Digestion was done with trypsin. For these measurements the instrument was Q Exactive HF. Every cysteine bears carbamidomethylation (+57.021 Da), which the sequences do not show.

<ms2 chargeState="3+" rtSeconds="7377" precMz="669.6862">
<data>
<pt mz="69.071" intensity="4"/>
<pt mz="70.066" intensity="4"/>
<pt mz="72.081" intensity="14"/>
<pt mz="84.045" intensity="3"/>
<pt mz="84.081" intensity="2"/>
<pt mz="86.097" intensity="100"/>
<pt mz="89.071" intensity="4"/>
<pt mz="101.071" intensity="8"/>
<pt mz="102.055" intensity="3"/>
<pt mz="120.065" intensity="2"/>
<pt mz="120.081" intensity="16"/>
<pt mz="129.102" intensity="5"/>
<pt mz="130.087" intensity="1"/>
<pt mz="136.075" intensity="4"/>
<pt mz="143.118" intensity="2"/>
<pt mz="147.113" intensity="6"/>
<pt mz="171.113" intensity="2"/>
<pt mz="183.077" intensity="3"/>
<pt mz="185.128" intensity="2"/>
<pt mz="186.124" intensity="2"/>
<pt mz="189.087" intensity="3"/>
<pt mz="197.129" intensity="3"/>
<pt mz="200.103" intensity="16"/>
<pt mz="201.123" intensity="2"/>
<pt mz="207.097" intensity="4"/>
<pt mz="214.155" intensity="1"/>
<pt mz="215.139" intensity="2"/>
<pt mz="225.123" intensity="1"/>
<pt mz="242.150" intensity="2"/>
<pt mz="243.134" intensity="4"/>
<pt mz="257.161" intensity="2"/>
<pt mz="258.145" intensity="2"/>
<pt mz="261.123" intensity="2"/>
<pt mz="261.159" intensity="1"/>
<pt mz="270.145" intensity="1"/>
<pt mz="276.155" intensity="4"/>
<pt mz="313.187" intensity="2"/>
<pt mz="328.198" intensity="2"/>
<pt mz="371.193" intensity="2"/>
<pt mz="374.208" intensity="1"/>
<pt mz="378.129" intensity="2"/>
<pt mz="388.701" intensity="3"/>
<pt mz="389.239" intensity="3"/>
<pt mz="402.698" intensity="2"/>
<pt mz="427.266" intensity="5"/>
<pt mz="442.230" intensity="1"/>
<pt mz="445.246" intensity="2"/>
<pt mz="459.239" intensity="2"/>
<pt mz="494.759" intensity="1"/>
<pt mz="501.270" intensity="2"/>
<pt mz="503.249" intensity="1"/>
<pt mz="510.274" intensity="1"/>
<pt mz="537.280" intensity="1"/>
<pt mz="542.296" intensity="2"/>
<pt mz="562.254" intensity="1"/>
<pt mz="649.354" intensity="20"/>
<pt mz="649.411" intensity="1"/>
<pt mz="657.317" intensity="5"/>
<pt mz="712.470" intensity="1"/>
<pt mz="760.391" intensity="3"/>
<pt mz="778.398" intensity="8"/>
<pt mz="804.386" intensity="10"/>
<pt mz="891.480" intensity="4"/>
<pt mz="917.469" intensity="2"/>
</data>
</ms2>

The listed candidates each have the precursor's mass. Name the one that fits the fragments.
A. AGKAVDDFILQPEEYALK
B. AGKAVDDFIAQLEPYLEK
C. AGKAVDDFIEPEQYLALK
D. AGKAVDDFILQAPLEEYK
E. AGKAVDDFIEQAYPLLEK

Option B. Looking at matched b and y ions, we get 10 for A, 17 for B, 10 for C, 11 for D and 12 for E.

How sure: confident, 99%
Assigned peaks: y1 147.11; y2 276.16; y3 389.24; y5 649.35; y6 778.40; y7 891.48; y8++ 510.27; b3 257.16; b4 328.20; b5 427.27; b6 542.30; b7 657.32; b8 804.39; b8++ 402.70; b9 917.47; b9++ 459.24; b10++ 494.76; y1-H2O 129.10; y1-NH3 130.09; y2-H2O 258.15; y6-H2O 760.39; y8-H2O++ 501.27; y9-NH3++ 537.28; b3-H2O++ 120.08; a2 101.07; AV-CO internal 143.12; AV internal 171.11; IA internal 185.13; GK internal 186.12; AQ internal 200.10; QL-CO internal 214.16; LE-CO internal 215.14; LE-H2O internal 225.12; QL internal 242.15; LE internal 243.13; PY internal 261.12; FI internal 261.16; IAQ internal 313.19; QLE internal 371.19; PYL internal 374.21; DDF internal 378.13; AQLE internal 442.23; LEPY internal 503.25; immonium P 70.07; immonium V 72.08; immonium E-H2O 84.05; immonium K-NH3 84.08; immonium L/I 86.10; immonium E 102.06; immonium Y 136.08